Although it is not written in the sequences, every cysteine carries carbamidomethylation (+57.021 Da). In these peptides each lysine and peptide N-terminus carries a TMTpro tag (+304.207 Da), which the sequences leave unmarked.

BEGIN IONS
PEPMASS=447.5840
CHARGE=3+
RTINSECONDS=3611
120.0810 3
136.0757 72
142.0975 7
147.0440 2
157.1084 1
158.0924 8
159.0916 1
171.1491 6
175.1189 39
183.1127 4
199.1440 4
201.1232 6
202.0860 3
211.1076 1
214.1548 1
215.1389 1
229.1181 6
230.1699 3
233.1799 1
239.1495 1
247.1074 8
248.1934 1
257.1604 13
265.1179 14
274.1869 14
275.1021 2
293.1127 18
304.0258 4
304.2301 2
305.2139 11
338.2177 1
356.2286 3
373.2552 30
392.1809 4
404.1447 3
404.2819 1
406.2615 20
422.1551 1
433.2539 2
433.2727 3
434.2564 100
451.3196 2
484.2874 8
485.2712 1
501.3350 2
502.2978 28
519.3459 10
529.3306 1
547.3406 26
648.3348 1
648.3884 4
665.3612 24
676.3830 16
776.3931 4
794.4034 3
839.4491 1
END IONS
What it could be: {"EIEYEVVR": 0.99}
Elemental formula: C54[13C]7H98N12[15N]2O19 | Calculated monoisotopic mass: 1339.7308 Da | Error: -0.5 ppm | Matched intensity: 90% | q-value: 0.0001 | Observed mass: 1339.730 Da
Peak labels: 175.1189 y1 | 274.1869 y2 | 373.2552 y3 | 502.2978 y4 | 665.3612 y5 | 794.4034 y6 | 434.2564 b1 | 547.3406 b2 | 676.3830 b3 | 839.4491 b4 | 157.1084 y1-H2O | 158.0924 y1-NH3 | 257.1604 y2-NH3 | 356.2286 y3-NH3 | 484.2874 y4-H2O | 485.2712 y4-NH3 | 648.3348 y5-NH3 | 776.3931 y6-H2O | 529.3306 b2-H2O | 406.2615 a1 | 519.3459 a2 | 648.3884 a3 | 171.1491 int VV-CO | 199.1440 int VV | 201.1232 int EV-CO | 211.1076 int EV-H2O | 229.1181 int EV | 265.1179 int EY-CO | 275.1021 int EY-H2O | 293.1127 int EY | 392.1809 int YEV | 404.1447 int EYE-H2O | 422.1551 int EYE | 136.0757 Y immonium | 305.2139 cleaved tag

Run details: Sampled organism(s): Rattus norvegicus. The sample: strain: Wistar (RjHan:WI), male; material: liver; fraction: 2. Digestion protease: trypsin. Recorded with HCD fragmentation (instrument: Q Exactive HF).